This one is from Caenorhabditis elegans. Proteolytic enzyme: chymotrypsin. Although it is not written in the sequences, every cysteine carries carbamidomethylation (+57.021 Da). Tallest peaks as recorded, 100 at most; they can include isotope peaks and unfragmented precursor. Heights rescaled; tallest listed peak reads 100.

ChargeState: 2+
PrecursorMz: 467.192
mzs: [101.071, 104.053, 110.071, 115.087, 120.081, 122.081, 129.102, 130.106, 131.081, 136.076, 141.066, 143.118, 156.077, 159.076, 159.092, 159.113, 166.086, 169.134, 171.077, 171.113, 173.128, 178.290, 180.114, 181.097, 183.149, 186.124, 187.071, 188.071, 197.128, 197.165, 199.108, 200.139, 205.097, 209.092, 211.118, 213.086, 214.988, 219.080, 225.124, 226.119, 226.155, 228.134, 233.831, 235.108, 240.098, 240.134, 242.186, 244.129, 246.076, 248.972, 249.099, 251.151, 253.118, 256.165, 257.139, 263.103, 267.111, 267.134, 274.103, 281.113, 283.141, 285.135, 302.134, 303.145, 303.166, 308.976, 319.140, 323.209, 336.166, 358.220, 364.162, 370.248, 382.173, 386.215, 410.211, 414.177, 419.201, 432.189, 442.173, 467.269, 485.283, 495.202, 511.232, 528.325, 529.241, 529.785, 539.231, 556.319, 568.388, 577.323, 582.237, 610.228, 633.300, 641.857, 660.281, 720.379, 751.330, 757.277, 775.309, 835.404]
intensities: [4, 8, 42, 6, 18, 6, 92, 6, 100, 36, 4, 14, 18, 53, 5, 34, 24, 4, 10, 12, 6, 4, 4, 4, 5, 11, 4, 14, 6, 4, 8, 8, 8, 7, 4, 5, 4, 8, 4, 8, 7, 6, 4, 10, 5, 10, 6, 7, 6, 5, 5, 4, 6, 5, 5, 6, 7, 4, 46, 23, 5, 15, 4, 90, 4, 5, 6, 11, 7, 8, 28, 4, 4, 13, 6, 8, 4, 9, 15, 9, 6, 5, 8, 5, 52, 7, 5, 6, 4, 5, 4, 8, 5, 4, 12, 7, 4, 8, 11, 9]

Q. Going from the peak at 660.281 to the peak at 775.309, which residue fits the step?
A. For a gap of 115.028, the match is aspartate (D), with residue mass 115.027.

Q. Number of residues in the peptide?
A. 8 residues long.

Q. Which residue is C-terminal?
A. Phenylalanine (F).

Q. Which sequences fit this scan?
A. SADMPEHF
Estimated probability: 99%
Alternatives: nothing close

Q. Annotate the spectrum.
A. a2 131.081 | y2 303.145 | b2 159.076 | y4 529.241 | b3 274.103 | immonium H 110.071 | int. PEH 364.162 | y1 166.086 | immonium F 120.081 | y2-H2O 285.135 | y5 660.281 | y6 775.309 | y3 432.189 | y4-H2O 511.232 | immonium M 104.053 | y3-H2O 414.177 | int. MPEH 495.202 | b2-H2O 141.066

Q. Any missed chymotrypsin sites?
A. The peptide contains none.

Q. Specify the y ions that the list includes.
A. y1, y2, y3, y4, y5 and y6.

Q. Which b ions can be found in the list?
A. b2 and b3.